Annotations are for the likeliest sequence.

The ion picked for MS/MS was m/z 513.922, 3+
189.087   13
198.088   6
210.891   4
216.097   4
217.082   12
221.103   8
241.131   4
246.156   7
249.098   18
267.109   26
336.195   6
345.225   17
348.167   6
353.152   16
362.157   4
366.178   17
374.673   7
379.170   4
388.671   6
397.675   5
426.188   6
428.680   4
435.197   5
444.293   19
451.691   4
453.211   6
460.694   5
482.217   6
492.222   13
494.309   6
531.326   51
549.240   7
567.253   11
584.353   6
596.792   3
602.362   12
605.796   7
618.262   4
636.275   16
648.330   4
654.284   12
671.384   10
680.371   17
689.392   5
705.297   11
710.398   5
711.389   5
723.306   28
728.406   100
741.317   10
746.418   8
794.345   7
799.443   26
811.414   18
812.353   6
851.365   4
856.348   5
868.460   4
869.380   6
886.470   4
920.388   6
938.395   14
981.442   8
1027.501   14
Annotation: no ion series assigned
Proposed sequence: no reliable match
Observed mass: 1538.744 Da

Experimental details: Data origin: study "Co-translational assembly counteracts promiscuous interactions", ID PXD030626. Organism of origin: Saccharomyces cerevisiae. Proteolytic enzyme: trypsin. The measurements were made on Orbitrap Fusion Lumos. Fragments with a clear isotope pattern were recalculated as singly charged ions.